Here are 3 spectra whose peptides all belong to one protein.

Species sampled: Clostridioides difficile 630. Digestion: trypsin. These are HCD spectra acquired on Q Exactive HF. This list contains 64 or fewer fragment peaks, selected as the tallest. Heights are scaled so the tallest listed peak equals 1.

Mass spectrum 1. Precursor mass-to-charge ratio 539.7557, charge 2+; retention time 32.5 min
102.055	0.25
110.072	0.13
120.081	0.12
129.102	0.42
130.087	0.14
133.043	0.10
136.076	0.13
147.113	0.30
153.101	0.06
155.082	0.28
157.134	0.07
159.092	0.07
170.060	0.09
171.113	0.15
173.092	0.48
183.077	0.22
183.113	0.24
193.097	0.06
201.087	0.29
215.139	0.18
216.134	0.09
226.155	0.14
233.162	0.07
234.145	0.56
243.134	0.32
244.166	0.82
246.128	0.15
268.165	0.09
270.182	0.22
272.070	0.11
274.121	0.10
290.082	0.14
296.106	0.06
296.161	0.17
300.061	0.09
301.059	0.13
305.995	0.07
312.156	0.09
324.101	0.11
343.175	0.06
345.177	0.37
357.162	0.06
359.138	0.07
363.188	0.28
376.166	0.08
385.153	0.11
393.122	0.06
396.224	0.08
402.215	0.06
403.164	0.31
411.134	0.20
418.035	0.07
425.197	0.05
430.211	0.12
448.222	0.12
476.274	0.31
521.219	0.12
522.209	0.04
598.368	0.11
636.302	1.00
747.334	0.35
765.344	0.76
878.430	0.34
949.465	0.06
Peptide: EALEC(cam)IESK (firm, 99%)
Identified fragments: y1 at 147.113; y2 at 234.145; y3 at 363.188; y4 at 476.274; y5 at 636.302; y6 at 765.344; y7 at 878.430; y8 at 949.465; b2 at 201.087; y1-H2O at 129.102; y1-NH3 at 130.087; y2-H2O at 216.134; y3-H2O at 345.177; y6-H2O at 747.334; b2-H2O at 183.077; b3-H2O at 296.161; a1 at 102.055; a2 at 173.092; int. LE-CO at 215.139; int. LE at 243.134; int. C(cam)I-CO at 246.128; int. EC(cam)-H2O at 272.070; int. C(cam)I at 274.121; int. EC(cam) at 290.082; int. LEC(cam)-H2O at 385.153; int. LEC(cam) at 403.164; immonium C(cam) at 133.043

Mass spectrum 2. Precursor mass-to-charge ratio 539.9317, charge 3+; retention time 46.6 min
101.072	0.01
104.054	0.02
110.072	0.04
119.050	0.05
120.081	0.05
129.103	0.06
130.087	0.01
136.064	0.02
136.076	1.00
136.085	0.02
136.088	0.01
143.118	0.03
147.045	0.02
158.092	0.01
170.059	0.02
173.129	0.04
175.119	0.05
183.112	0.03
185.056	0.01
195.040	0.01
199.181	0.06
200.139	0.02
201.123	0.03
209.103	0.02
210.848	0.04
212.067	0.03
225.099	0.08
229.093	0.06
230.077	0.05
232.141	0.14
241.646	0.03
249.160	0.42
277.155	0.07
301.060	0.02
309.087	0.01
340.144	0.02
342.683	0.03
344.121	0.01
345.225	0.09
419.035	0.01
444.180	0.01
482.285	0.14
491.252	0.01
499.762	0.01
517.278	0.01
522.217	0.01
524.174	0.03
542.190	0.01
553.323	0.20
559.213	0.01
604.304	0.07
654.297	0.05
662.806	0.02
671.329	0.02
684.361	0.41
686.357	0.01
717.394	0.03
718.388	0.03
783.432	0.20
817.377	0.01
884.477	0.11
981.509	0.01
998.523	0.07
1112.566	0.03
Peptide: YLDNNNTVMAHIGR (firm, 99%)
Identified fragments: y1 at 175.119; y2 at 232.141; y3 at 345.225; y4 at 482.285; y4^2 at 241.646; y5 at 553.323; y6 at 684.361; y6^2 at 342.683; y7 at 783.432; y8 at 884.477; y9 at 998.523; y9^2 at 499.762; y10 at 1112.566; y12^2 at 671.329; b2 at 277.155; y1-NH3 at 158.092; y9-NH3^2 at 491.252; y12-NH3^2 at 662.806; a2 at 249.160; int. TV-CO at 173.129; int. TV-H2O at 183.112; int. TV at 201.123; int. AH at 209.103; int. NN at 229.093; int. DN at 230.077; int. MAH at 340.144; int. DNN at 344.121; immonium M at 104.054; immonium H at 110.072; immonium Y at 136.076

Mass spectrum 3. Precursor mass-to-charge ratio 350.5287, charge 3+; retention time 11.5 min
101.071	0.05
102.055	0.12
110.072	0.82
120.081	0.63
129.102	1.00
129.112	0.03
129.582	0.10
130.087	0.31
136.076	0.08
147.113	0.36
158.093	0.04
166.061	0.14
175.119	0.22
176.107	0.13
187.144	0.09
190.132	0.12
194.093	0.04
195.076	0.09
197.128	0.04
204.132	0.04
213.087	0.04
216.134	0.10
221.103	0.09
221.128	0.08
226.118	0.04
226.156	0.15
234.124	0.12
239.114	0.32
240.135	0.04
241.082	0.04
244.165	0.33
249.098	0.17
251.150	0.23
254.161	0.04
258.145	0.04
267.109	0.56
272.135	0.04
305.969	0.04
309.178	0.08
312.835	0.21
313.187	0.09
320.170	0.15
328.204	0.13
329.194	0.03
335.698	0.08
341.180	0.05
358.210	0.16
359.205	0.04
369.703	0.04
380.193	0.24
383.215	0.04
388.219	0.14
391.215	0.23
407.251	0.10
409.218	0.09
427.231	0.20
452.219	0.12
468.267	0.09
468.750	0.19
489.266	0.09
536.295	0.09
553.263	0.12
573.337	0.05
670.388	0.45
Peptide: IHEPSKNPK (firm, 99%)
Identified fragments: y1 at 147.113; y2 at 244.165; y3 at 358.210; y5 at 573.337; y6 at 670.388; y6^2 at 335.698; y8^2 at 468.750; y8^3 at 312.835; b2 at 251.150; b3 at 380.193; y1-H2O at 129.102; y1-NH3 at 130.087; y2-H2O at 226.156; y3-NH3 at 341.180; y7-H2O^2 at 391.215; int. PSK at 313.187; int. PSKN at 427.231; immonium E at 102.055; immonium H at 110.072

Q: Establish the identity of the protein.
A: Stage 0 sporulation protein A homolog (vanR, Q186H9).

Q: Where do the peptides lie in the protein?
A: EALECIESK (37-45), YLDNNNTVMAHIGR (193-206), IHEPSKNPK (211-219).

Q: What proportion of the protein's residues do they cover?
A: 14% (32 of 233 residues).